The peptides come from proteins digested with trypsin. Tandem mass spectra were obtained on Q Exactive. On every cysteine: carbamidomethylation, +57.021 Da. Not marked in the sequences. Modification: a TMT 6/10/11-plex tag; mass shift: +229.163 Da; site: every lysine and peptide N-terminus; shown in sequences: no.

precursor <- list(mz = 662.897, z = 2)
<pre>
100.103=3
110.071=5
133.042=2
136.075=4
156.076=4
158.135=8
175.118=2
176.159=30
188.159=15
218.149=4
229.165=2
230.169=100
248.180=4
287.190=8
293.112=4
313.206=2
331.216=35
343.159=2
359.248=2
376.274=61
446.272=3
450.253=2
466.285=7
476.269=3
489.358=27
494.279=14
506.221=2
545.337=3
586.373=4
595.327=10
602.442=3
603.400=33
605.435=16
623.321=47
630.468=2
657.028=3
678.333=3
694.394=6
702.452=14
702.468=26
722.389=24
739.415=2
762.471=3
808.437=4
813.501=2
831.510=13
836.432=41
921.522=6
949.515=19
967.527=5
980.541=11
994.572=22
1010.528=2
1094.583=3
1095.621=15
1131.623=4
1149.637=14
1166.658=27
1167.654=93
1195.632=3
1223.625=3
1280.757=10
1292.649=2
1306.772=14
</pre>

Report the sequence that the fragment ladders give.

Converting the precursor at m/z 662.897 (2+) to neutral mass gives 1323.779 Da.

The y ions, taken from the C-terminus, build up from water plus a proton (19.018):
y1 376.274: +357.256 = K(+229.16)
y2 489.358: +113.084 = L/I
y3 603.400: +114.042 = N
y4 702.468: +99.068 = V
y5 831.510: +129.042 = E
y6 994.572: +163.062 = Y
Last y -> MH+ (whole peptide): 330.21 = T with the terminal +229.16

The b series is read from the N-terminus and starts from a proton (1.007):
b1 331.216: +330.209 = T with the terminal +229.16
b2 494.279: +163.063 = Y
b3 623.321: +129.042 = E
b4 722.389: +99.068 = V
b5 836.432: +114.043 = N
b6 949.515: +113.083 = L/I
Going from the last b ion to the whole peptide (MH+ minus water): 357.26 = K(+229.16)

The peptide assignment is TYEVNIK, for which the calculated mass is 1323.780 Da. Note that the steps do not separate L from I.

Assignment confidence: 99%
Peak identities:
  136.075 imm Y
  230.169 cleaved tag
  293.112 YE internal
  331.216 b1
  343.159 EVN internal
  359.248 y1-17
  376.274 y1
  466.285 a2
  476.269 b2-18
  489.358 y2
  494.279 b2
  506.221 YEVN internal
  586.373 y3-17
  595.327 a3
  603.400 y3
  623.321 b3
  694.394 a4
  702.468 y4
  722.389 b4
  808.437 a5
  813.501 y5-18
  831.510 y5
  836.432 b5
  921.522 a6
  949.515 b6
  994.572 y6